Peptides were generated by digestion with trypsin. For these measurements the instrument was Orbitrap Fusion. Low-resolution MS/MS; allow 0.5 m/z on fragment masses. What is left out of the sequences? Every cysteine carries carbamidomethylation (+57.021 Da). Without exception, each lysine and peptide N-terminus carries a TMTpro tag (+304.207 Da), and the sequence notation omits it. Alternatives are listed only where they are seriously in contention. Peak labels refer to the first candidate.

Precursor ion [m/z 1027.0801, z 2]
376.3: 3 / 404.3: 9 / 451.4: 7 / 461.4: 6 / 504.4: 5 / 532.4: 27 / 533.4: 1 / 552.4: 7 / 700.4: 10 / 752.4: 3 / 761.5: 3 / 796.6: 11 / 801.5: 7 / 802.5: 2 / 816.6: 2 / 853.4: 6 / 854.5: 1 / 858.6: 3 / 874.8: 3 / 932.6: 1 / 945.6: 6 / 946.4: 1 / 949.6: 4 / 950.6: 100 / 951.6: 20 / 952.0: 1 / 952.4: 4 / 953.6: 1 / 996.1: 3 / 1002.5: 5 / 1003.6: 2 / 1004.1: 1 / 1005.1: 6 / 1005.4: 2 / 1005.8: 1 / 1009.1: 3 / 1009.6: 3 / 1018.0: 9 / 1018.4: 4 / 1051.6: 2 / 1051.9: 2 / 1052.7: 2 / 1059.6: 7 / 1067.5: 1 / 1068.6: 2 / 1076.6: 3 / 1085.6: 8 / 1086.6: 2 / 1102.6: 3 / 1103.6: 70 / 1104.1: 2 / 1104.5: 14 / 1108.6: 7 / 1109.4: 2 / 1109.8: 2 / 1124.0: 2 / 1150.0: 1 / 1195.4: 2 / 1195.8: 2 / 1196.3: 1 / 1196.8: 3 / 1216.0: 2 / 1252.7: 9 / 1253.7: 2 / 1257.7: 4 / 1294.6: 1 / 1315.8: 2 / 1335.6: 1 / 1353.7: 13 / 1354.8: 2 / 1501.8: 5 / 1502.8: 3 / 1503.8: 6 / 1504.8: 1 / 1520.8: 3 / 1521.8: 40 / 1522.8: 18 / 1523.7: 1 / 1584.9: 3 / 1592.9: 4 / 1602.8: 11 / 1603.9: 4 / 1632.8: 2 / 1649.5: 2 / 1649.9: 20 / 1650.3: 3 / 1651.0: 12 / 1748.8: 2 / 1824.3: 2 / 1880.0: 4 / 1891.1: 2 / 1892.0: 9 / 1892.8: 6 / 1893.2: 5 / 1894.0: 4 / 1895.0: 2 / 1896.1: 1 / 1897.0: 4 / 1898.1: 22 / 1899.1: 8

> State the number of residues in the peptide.
The peptide has 16 residues.

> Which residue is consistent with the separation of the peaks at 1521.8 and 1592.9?
The spacing comes out at 71.1. That corresponds to alanine (A), residue mass 71.0.

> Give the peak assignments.
- a1, 376.3
- b1, 404.3
- y1, 451.4
- b2, 461.4
- a3, 504.4
- b3, 532.4
- b3 13C, 533.4
- y2, 552.4
- b5, 700.4
- y13(2+), 761.5
- y4, 796.6
- b6, 801.5
- b6 13C, 802.5
- y5, 853.4
- y5 13C, 854.5
- b7, 858.6
- b8, 945.6
- b8 13C, 946.4
- y6, 950.6
- y6 13C, 951.6
- b9, 1002.5
- b9 13C, 1003.6
- p-18(2+), 1018.0
- y7, 1051.6
- b10-18, 1085.6
- b10-18 13C, 1086.6
- b10, 1103.6
- y8, 1108.6
- y9, 1195.8
- y10, 1252.7
- y10 13C, 1253.7
- b12, 1257.7
- y11, 1353.7
- b13, 1354.8
- b14, 1501.8
- b14 13C, 1502.8
- y13-18, 1503.8
- y13, 1521.8
- y13 13C, 1522.8
- b15-18, 1584.9
- y14, 1592.9
- b15, 1602.8
- b15 13C, 1603.9
- y15, 1649.9

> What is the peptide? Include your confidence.
VGAPATGSGTPGPFTK
Assignment confidence: near certain
Alternative assignments: none close

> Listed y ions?
y1, y2, y4, y5, y6, y7, y8, y9, y10, y11, y13, y14 and y15.

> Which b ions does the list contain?
b1, b2, b3, b5, b6, b7, b8, b9, b10, b12, b13, b14 and b15.